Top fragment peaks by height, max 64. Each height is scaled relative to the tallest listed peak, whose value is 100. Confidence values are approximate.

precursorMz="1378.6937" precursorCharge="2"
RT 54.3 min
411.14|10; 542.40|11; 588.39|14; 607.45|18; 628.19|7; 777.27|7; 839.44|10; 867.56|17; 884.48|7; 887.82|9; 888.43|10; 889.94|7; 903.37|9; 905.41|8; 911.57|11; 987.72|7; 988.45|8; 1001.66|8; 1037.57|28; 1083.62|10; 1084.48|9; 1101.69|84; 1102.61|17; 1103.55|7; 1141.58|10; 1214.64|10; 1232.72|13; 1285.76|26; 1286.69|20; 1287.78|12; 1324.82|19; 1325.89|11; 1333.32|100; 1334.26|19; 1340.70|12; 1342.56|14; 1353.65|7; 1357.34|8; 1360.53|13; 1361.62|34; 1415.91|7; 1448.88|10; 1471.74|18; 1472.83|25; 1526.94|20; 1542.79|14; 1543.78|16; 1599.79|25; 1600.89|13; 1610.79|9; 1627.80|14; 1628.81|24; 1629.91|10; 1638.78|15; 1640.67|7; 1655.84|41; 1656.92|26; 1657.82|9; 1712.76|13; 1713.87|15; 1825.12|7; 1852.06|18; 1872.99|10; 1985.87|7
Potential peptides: {"IRGFC[Carbamidomethyl]HLC[Carbamidomethyl]IGQEAIPVGMENVLSR": "secure, 99%"}
Modifications: carbamidomethylation on C5 and carbamidomethylation on C8
Elemental formula: C118H194N36O34S3
Calculated mass: 2755.3720 Da
Intensity explained: 44%
Bonds covered: 7 of 23
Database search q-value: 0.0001
From protein: pyruvate dehydrogenase (acetyl-transferring) (Tb10.389.0890, Q388X3)
Location: 73-96
Taxon: Trypanosoma brucei
Matched peaks: y5 = 588.39, b7-NH3 = 867.56, b7 = 884.48, y8-NH3 = 888.43, y8 = 905.41, y9-NH3 = 987.72, y10-H2O = 1083.62, y10 = 1101.69, y10 isotope = 1102.61, b10 or y11 = 1214.64, y12 = 1285.76, y12 isotope = 1286.69, b11-H2O = 1324.82, b11-H2O isotope = 1325.89, b11 = 1342.56, b12 = 1471.74, y14 or b13 = 1542.79, y15 = 1599.79, y15 isotope = 1600.89, b14-NH3 = 1638.78, b14 = 1655.84, b14 isotope = 1656.92, b16 = 1852.06, y17 = 1872.99

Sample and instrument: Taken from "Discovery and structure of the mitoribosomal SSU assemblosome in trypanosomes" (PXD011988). Organism(s): Trypanosoma brucei brucei TREU927. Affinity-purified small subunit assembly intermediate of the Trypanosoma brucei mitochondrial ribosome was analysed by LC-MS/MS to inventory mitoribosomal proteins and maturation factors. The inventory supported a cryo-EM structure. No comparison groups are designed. Reduction (TCEP), alkylation (iodoacetamide), Lys-C and trypsin digestion, Sep-Pak tC18 cleanup; LC-MS/MS on LTQ Orbitrap Elite, 120,000 resolution MS1, ion trap fragmentation. Cleaved with trypsin. Spectra from LTQ Orbitrap Elite. Low-resolution MS/MS; allow 0.5 m/z on fragment masses.